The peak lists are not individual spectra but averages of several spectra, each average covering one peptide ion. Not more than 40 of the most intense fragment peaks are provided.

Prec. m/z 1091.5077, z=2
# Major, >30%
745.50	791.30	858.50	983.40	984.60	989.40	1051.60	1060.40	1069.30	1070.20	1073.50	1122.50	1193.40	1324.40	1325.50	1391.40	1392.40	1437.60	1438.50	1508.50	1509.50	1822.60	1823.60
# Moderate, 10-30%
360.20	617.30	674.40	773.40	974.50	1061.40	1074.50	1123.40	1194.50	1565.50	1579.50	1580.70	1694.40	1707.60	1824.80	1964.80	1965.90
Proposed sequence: TDRDESSPYAAMLAAQDAAAK
Probability: 0.99
Share of listed intensity explained: 82%
Residues whose order the peaks leave open: T1-D2, R3-E5, P8-Y9, A20-K21
Peak annotations: 360.20 y4, 674.40 y7, 745.50 y8, 858.50 y9, 989.40 y10, 1060.40 y11, 1391.40 y14, 1565.50 y16, 983.40 y19++, 617.30 b5, 791.30 b7, 1051.60 b9, 1122.50 b10, 1193.40 b11, 1324.40 b12, 1437.60 b13, 1508.50 b14, 1579.50 b15, 1707.60 b16, 1822.60 b17, 1964.80 b19, 773.40 b7-H2O, 974.50 y19-H2O++ or b19-NH3++, 1061.40 y11 isotope, 1123.40 b10 isotope, 1194.50 b11 isotope, 1325.50 b12 isotope, 1392.40 y14 isotope, 1438.50 b13 isotope, 1509.50 b14 isotope, 1580.70 b15 isotope, 1823.60 b17 isotope

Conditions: The sample originates from Schizosaccharomyces pombe. The experiment used CID for fragmentation. Fragment tolerance: 0.5 m/z.